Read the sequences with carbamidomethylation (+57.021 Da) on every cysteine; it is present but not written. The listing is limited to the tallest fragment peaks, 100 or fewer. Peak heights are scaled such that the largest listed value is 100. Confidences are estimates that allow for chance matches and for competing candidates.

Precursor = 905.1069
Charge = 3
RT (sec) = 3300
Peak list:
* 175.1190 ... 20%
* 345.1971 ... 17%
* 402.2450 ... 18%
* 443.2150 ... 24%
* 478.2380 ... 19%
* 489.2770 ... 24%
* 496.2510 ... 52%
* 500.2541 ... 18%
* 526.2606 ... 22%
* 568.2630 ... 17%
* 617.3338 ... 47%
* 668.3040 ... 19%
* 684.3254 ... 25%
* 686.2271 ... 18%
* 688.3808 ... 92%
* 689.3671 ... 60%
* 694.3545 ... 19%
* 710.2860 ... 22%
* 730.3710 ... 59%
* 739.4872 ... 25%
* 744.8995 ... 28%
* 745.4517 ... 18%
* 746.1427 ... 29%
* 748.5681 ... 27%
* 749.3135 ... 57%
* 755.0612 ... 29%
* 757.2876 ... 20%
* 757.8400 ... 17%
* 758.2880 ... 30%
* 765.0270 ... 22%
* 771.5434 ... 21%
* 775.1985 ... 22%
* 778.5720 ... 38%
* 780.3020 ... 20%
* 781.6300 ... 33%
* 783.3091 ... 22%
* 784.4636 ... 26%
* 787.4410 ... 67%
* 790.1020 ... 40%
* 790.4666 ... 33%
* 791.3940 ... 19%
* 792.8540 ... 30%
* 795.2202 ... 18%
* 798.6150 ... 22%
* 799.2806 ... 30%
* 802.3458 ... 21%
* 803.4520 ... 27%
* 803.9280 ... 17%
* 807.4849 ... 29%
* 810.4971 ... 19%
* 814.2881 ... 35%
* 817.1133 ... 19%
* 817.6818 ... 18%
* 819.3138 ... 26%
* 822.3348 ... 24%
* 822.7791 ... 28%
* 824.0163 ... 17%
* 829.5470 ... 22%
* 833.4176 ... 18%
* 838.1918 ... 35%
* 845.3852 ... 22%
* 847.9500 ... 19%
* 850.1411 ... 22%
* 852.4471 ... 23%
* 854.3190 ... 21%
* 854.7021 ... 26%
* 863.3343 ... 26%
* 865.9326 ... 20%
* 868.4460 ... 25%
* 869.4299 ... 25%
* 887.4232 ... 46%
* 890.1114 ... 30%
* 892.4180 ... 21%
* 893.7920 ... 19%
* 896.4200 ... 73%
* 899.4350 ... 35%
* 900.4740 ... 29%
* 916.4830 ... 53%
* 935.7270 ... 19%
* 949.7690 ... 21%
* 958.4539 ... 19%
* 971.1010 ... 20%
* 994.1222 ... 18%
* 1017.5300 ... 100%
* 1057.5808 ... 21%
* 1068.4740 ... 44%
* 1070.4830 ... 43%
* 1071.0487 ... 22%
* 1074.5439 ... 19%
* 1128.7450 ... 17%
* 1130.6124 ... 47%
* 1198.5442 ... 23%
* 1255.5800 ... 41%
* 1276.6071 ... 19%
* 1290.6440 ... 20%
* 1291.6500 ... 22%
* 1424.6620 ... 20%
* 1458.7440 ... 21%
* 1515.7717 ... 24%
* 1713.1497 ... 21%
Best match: SLHSAPFQSNEGPACLTEVAQSGGLR
Certainty: 0.99
Lower-ranked matches: none close
Calculated monoisotopic mass: 2712.2926 Da | Error: +2.3 ppm | Matched intensity: 26% | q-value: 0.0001 | From protein: Hydrolase, NUDIX family protein (TGME49_227450, S8GFM7) | Protein positions: 314-339 | Organism: Toxoplasma gondii | Residues the ladder does not order: S1-A5, P6-S9, N10-E11, P13-A14, G23-L25
Peaks accounted for:
y10 1017.5300
y7 688.3808
y8 787.4410
y9 916.4830
b5 496.2510
y11 1130.6124
y6 617.3338
b12 1255.5800
precursor-NH3³⁺ 899.4350
y5 489.2770
y15 1515.7717
b11 1198.5442
y12+i 1291.6500
y14 1458.7440
y1 175.1190
y12 1290.6440
b13-NH3²⁺ 668.3040
b9²⁺ 478.2380
y4 402.2450

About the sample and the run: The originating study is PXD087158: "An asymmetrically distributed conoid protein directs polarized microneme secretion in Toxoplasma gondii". Sample origin: Toxoplasma gondii ME49. Protein cleavage by trypsin.